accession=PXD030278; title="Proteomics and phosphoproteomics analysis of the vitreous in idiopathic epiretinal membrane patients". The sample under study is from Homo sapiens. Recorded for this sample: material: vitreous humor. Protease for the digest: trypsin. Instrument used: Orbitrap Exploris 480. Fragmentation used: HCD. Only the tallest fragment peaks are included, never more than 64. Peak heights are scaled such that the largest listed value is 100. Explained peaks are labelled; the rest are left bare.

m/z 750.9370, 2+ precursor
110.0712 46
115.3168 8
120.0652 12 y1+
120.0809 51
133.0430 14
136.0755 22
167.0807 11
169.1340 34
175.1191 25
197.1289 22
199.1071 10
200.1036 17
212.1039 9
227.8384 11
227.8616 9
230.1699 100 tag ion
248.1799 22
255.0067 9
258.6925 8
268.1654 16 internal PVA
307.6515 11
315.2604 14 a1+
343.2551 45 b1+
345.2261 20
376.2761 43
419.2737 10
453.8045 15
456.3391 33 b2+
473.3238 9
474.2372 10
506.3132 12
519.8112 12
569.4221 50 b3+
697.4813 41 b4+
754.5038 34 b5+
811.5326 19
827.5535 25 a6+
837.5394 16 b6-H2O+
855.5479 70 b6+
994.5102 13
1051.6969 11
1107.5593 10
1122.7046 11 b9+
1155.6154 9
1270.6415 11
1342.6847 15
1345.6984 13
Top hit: (+229.16)-ILLQGTPVAQMT
Conf.: 0.99
Formula: C64[13C]4H118N15[15N]O19S | Precursor error: +0.7 ppm | Matched intensity: 45% | Cleavages seen: 8 of 11 | Measured neutral mass: 1499.859 Da | Specificity: one end was not made by the enzyme | Stretches of unproven order: P7-A9, Q10-M11